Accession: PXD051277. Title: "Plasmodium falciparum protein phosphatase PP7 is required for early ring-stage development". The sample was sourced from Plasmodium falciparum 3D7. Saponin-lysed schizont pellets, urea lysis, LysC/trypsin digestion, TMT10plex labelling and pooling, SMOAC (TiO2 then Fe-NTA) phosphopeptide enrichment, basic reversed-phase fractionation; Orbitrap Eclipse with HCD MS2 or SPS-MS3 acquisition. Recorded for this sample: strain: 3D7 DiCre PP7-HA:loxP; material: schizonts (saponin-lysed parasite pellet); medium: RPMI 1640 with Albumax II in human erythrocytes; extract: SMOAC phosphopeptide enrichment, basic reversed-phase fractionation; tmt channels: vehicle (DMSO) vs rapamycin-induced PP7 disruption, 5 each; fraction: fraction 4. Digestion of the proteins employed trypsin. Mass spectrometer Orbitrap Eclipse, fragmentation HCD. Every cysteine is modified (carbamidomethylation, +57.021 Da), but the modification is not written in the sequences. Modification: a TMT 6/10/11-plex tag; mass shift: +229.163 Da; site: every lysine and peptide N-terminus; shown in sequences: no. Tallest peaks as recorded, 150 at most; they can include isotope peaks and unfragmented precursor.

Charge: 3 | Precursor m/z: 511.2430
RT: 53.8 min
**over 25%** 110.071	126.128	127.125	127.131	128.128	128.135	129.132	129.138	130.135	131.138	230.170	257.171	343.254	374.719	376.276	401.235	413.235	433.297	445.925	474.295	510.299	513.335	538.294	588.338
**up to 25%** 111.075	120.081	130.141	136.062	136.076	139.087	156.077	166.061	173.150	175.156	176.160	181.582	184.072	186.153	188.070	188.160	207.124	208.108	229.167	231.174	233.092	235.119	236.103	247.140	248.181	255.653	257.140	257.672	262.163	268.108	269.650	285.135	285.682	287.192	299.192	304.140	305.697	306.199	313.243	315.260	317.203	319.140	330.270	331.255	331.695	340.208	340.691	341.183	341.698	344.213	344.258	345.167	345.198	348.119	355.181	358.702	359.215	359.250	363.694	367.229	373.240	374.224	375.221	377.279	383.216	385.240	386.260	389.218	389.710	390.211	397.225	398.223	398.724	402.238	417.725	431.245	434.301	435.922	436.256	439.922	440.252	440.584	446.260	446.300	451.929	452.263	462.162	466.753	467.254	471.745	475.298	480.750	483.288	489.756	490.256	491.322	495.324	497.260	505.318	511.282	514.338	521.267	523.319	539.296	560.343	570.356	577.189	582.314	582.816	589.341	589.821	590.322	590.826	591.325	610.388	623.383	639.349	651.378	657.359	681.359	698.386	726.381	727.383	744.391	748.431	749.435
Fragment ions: 376.276 y1 +K, 513.335 y2 +H, 257.171 y2 2+, 610.388 y3 +P, 305.697 y3 2+, 343.254 b1 +I, 474.295 b2 +M, 588.338 b3 +N, 359.250 y1-NH3, 495.324 y2-H2O, 340.208 y4-H3PO4 2+, 657.359 b4-H3PO4, 315.260 a1, 446.300 a2, 560.343 a3, 110.071 imm H, 230.170 intact tag, 126.128 reporter, 127.125 reporter, 127.131 reporter, 128.128 reporter, 128.135 reporter, 129.132 reporter, 129.138 reporter, 130.135 reporter, 130.141 reporter, 131.138 reporter, 111.075 imm H 13C, 231.174 intact tag 13C, 257.672 y2 2+ 13C, 306.199 y3 2+ 13C, 344.258 b1 13C, 377.279 y1 13C, 475.298 b2 13C, 514.338 y2 13C, 589.341 b3 13C
Peptide candidates:
#1 IMNS[Phospho]S[Phospho]PHK: almost certain
Modified residues: phosphorylation on S4 and phosphorylation on S5
Elemental formula: C54[13C]8H106N14[15N]2O22P2S
Monoisotopic mass: 1530.7073 Da
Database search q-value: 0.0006
Protein: SNF2 helicase, putative (PF3D7_0624600, C6KT82)
Position in protein: 1787-1794
Protein's organism: Plasmodium falciparum
Measured neutral mass: 1530.707 Da